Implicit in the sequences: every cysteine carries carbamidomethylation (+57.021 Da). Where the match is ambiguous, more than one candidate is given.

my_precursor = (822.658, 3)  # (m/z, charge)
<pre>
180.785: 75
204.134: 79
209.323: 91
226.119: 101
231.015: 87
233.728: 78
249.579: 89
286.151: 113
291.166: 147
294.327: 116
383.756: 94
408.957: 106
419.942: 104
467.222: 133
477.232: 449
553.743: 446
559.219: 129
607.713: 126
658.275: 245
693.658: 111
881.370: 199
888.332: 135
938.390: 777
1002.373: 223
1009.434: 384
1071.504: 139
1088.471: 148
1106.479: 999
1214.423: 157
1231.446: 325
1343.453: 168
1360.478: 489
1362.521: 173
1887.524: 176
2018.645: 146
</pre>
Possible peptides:
1. ERQEDDDNNDEPAGGSEMGESGK (0.99)
Modified residues: none; Theoretical neutral mass: 2464.9521 Da; Bonds covered: 12 of 22; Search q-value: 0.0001
Annotated peaks:
- y2+, 204.13
- internal PAG, 226.12
- b2+, 286.15
- y3+, 291.17
- y5+, 477.23
- y12++, 553.74
- b10-NH3++, 607.71
- b5+, 658.28
- y9+, 881.37
- b7+, 888.33
- y10+, 938.39
- b8+, 1002.37
- y11+, 1009.43
- y12-H2O+, 1088.47
- y12+, 1106.48
- b10-NH3+, 1214.42
- b10+, 1231.45
- b11-NH3+, 1343.45
- b11+, 1360.48

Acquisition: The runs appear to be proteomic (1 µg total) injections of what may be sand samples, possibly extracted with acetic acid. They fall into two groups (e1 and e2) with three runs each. The digest was prepared with trypsin. Tandem mass spectra were obtained by HCD.